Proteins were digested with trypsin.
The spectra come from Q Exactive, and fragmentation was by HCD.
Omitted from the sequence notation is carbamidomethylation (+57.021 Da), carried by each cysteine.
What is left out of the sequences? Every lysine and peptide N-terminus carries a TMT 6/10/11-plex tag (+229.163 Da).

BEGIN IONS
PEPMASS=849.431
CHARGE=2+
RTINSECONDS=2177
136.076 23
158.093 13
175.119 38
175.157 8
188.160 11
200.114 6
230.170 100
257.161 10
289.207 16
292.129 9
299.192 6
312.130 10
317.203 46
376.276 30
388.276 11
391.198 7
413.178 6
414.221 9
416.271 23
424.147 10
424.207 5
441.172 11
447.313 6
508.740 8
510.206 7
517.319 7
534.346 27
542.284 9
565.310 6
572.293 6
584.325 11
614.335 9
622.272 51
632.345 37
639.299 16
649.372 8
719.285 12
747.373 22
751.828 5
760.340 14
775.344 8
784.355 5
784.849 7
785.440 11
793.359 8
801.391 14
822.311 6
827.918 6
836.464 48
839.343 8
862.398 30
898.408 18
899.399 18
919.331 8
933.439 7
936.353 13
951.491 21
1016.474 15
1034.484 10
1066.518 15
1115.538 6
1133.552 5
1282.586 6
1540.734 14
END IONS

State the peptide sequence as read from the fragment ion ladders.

With a charge of 2+, the precursor at m/z 849.431 amounts to 1696.847 Da as a neutral molecule.

We read the y series from the C-terminus, starting from water plus a proton (19.018):
y1 175.119: +156.101 = R
y(n) 565.310: +390.191 = a stretch of undetermined residues
y(n) 836.464: +271.154 = a stretch of undetermined residues
y(n) 951.491: +115.027 = D
y(n) 1066.518: +115.027 = D
y(n) 1282.586: +216.068 = a gap that may be D + T, or E + S (this step gives no order)
From the last y ion up to MH+: 415.27 = a gap that may be S + V, after taking off the terminal +229.16 (this step gives no order)

In the b series, reading runs from the N-terminus and begins at a proton (1.007):
b1 317.203: +316.196 = S with the terminal +229.16
b2 416.271: +99.068 = V
b3 517.319: +101.048 = T
b4 632.345: +115.026 = D
b5 747.373: +115.028 = D
b6 862.398: +115.025 = D
b7 933.439: +71.041 = A
b8 1034.484: +101.045 = T
b9 1133.552: +99.068 = V

So far the sequence reads SVTDDDATV(390.191 Da)R, with masses in place of the unread parts.

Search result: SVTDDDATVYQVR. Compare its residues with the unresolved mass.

YQV accounts for the 390.191 gap (calc. 390.190).
Calculated mass 1696.847 Da; observed 1696.847 Da.

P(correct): 0.99
Peak assignments: imm. Y (136.076), y1-NH3 (158.093), y1 (175.119), whole tag (230.170), y2-NH3 (257.161), a1 (289.207), int YQ (292.129), b1 (317.203), a2 (388.276), int VYQ (391.198), b2 (416.271), b3 (517.319), y4 (565.310), b4-H2O (614.335), b4 (632.345), b5 (747.373), y7 (836.464), b6 (862.398), b7 (933.439), y8 (951.491), b8-H2O (1016.474), b8 (1034.484), y9 (1066.518), b9-H2O (1115.538), b9 (1133.552), y11 (1282.586)